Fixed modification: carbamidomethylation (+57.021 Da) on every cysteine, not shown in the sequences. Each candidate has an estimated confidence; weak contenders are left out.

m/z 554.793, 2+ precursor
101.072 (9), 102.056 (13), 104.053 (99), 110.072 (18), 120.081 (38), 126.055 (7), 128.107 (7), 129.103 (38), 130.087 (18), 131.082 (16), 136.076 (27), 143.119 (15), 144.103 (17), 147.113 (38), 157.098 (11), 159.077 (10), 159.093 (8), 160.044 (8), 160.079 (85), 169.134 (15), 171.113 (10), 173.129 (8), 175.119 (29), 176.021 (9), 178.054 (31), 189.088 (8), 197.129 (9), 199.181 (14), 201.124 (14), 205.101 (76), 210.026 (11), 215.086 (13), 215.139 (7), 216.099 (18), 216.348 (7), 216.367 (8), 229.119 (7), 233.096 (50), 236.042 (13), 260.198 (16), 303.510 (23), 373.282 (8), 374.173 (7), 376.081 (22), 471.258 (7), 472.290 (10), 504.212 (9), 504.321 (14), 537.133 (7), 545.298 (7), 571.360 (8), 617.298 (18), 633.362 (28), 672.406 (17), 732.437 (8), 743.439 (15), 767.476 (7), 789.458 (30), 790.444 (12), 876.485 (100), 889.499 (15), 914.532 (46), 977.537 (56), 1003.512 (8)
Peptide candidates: {"MTSGVEMLLK": "99%"}
Molecular formula: C47H85N11O15S2
Intensity explained: 49%
Backbone bonds with an ion: 9 of 9
Neutral mass: 1107.571 Da
Interpreted peaks: 147.113 = y(1), 260.198 = y(2), 373.282 = y(3), 504.321 = y(4), 633.362 = y(5), 732.437 = y(6), 789.458 = y(7), 876.485 = y(8), 977.537 = y(9), 233.096 = b(2), 129.103 = y(1)-H2O, 130.087 = y(1)-NH3, 215.086 = b(2)-H2O, 205.101 = a(2), 157.098 = internal GV, 189.088 = internal TS, 201.124 = internal VE-CO, 229.119 = internal VE, 374.173 = internal EML, 102.056 = imm E, 104.053 = imm M

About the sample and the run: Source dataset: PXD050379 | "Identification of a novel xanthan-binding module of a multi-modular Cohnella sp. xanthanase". This one is from Cohnella sp. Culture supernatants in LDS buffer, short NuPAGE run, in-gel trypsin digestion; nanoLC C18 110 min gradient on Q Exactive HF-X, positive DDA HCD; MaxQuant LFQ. Experimental condition: strain: 56 VKM B-36720; genome: JAZDQE000000000; material: culture supernatant (secretome); extract: in-gel tryptic digest. The protease used was trypsin. Fragmentation technique: HCD.